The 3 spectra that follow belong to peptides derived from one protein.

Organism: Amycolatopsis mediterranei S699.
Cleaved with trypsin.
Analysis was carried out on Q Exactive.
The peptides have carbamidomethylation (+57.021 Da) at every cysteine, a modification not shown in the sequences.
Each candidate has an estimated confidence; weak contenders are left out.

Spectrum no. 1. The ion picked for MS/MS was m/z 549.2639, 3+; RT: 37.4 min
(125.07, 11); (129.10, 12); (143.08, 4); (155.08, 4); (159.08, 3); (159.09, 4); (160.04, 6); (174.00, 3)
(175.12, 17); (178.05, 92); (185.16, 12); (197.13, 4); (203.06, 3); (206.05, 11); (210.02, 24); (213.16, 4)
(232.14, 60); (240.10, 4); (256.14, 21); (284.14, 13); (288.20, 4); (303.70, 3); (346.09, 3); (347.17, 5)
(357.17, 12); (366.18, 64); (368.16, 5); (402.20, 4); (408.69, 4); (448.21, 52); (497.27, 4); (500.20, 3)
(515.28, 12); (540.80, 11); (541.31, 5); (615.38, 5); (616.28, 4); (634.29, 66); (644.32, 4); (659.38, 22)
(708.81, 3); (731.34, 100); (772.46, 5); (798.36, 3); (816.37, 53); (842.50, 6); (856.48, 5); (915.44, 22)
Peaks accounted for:
m/z 159.08: b2
m/z 159.09: imm. W
m/z 175.12: y1
m/z 197.13: internal VP
m/z 232.14: y2
m/z 256.14: internal PW-CO
m/z 284.14: internal PW
m/z 347.17: y3
m/z 357.17: y6-H2O^2
m/z 366.18: y6^2
m/z 402.20: b4
m/z 408.69: b8^2
m/z 448.21: y4
m/z 497.27: b5-H2O
m/z 515.28: b5
m/z 616.28: y5-H2O
m/z 634.29: y5
m/z 644.32: b6
m/z 731.34: y6
m/z 798.36: b8-H2O
m/z 816.37: b8
m/z 915.44: b9
Top candidate: TGDKLEGDVPWTDGR (0.99)

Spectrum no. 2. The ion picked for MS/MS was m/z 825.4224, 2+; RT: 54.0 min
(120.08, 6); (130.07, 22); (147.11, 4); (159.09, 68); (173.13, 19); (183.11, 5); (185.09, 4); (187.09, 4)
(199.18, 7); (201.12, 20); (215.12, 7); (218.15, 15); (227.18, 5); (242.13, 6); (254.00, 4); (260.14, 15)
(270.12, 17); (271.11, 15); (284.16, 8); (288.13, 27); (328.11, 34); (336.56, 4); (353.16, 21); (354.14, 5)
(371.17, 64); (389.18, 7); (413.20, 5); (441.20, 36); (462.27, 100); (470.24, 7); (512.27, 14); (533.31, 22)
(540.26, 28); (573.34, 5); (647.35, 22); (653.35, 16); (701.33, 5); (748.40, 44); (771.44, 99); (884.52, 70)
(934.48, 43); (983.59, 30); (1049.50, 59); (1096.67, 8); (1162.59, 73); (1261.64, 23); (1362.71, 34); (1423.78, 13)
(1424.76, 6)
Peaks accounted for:
m/z 120.08: imm. F
m/z 147.11: y1
m/z 159.09: imm. W
m/z 201.12: y2-NH3
m/z 218.15: y2
m/z 260.14: a2
m/z 270.12: b2-H2O
m/z 288.13: b2
m/z 371.17: b3-H2O
m/z 389.18: b3
m/z 462.27: y4
m/z 470.24: b4-H2O
m/z 533.31: y5
m/z 647.35: y6
m/z 748.40: y7
m/z 934.48: y8
m/z 1049.50: y9
m/z 1162.59: y10
m/z 1261.64: y11
m/z 1362.71: y12
Top candidate: WTTVLDWTNAPFAK (0.99)

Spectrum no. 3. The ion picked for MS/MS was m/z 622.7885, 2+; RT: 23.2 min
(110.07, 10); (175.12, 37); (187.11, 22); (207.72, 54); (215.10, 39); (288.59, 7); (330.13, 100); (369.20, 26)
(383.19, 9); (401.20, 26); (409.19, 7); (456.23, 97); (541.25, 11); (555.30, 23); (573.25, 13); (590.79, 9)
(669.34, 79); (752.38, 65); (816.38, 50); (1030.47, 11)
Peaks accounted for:
m/z 110.07: imm. H
m/z 175.12: y1
m/z 187.11: a2
m/z 215.10: b2
m/z 330.13: b3
m/z 369.20: y3
m/z 456.23: y4
m/z 541.25: y10-CH4SO^2
m/z 555.30: y5
m/z 573.25: y10^2
m/z 590.79: precursor-CH4SO^2
m/z 669.34: y6
m/z 752.38: y7-CH4SO
m/z 816.38: y7
m/z 1030.47: y9
Top candidate: VDDVM[+15.9949]NVSGHR (0.99)

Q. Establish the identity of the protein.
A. Acetyl-coenzyme A synthetase (acsA, A0A9R0P7A7).

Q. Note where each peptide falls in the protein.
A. WTTVLDWTNAPFAK (59-72), TGDKLEGDVPWTDGR (225-239), VDDVMNVSGHR (525-535).

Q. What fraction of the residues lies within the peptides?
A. 40 out of 660 residues (6%).